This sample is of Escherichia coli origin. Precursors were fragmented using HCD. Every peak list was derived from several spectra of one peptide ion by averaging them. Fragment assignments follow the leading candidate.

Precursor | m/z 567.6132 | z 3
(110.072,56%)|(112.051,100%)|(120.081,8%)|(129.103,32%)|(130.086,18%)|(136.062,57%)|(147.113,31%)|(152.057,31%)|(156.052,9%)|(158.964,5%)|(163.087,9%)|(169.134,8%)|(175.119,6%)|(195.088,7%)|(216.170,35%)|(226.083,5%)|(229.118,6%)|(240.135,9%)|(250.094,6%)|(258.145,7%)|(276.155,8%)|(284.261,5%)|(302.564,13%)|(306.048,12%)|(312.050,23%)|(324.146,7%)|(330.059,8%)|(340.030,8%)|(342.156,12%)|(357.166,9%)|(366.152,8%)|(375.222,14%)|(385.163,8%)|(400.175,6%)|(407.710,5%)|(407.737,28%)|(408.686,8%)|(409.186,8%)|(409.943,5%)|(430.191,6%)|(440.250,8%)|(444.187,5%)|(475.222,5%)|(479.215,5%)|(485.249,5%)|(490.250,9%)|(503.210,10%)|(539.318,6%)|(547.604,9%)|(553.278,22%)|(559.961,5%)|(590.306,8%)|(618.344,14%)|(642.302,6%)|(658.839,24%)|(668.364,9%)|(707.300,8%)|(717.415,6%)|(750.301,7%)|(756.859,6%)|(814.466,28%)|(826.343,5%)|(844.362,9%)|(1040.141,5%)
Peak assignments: 110.072: imm(H) | 129.103: y_1-H2O | 147.113: y_1 | 814.466: y_7 | 407.737: y_7 2+ | 658.839: y_12 2+ | 553.278: y_10-NH3 2+ | 130.086: y_1-NH3 | 375.222: y_3 | 618.344: y_5 | 163.087: a_1 | 668.364: PVKDVE internal | 490.250: y_4 | 357.166: a_3 | 366.152: HGGN internal | 120.081: imm(F) | 440.250: PVKD internal | 590.306: y_11 2+ | 385.163: b_3 | 276.155: y_2 | 258.145: y_2-H2O | 750.301: b_7 | 539.318: PVKDV internal | 717.415: y_6 | 485.249: y_13 3+ | 444.187: b_8 2+
Best hit: (carb)-FGHHGGNHPVKDVEK [99%]
Formula: C74H109N25O22; Calculated mass: 1699.8179 Da; Explained intensity: 44%; Backbone bonds with an ion: 11 of 14; From protein: Carbamoyl phosphate synthase small chain (carA, P0A6F1); Taxon: Escherichia coli; Residues the ladder does not order: F1-G2, G5-N7